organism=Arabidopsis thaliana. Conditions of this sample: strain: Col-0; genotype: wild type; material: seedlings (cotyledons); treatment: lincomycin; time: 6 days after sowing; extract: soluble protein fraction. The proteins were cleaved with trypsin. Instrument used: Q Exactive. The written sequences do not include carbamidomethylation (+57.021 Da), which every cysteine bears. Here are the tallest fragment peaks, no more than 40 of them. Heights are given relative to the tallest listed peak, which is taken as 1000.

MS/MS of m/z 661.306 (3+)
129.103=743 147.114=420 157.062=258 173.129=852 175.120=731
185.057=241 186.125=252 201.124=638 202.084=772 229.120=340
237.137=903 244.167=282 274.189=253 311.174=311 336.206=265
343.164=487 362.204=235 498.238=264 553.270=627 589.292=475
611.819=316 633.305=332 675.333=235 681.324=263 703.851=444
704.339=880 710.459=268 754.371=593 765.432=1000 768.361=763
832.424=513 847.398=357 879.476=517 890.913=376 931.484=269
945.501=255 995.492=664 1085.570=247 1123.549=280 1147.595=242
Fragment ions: 175.120 [y1], 274.189 [y2], 589.292 [y5], 832.424 [y7], 945.501 [y8], 1147.595 [y10], 675.333 [y12²⁺], 703.851 [y13²⁺], 754.371 [y14²⁺], 847.398 [y16²⁺], 890.913 [y17²⁺], 202.084 [b2], 185.057 [b2-NH3]
Peptide candidates: {"SNSGETGSDTTLKDGEEVR": "very high, 99%"}
PTMs: none | Formula: C77H128N24O37 | Theoretical neutral mass: 1980.8872 Da | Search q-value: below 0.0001 | Observed mass: 1980.896 Da